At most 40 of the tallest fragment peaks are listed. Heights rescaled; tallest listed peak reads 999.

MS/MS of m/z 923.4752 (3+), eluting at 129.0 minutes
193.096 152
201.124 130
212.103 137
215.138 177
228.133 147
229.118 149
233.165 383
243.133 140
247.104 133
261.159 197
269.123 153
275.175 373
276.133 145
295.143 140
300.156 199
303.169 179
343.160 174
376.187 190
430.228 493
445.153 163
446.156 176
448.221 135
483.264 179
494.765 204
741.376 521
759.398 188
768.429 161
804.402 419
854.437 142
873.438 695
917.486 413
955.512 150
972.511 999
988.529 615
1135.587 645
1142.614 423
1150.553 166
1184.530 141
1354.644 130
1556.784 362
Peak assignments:
y6	759.398
y7 +N	873.438
y8 +V	972.511
y10 +GI	1142.614
b6	804.402
b7 +L	917.486
b8 +A	988.529
b8 2+	494.765
b9 +F	1135.587
a1	193.096
internal IS	201.124
internal NL	228.133
internal VE	229.118
internal FI-CO	233.165
internal FI	261.159
internal FF	295.143
internal VNE	343.160
Suggested sequence: (cam)-YFISHVLAFFAASDGIVNENLVER [0.25]; else YFISH(cam)VLAFFAASDGIVNENLVER [0.10]
Observed mass: 2767.404 Da

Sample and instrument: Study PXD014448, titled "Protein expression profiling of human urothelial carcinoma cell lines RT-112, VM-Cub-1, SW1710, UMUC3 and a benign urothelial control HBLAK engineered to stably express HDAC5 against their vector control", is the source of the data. The sample was obtained from Homo sapiens. Conditions of this sample: strain: UM-UC-3; material: cultured cells; genotype: HDAC5 overexpression (lentiviral); health: urothelial carcinoma; medium: DMEM GlutaMAX with 10% fetal calf serum. The proteins were cleaved with trypsin. Tandem mass spectra were obtained on Q Exactive by means of HCD fragmentation.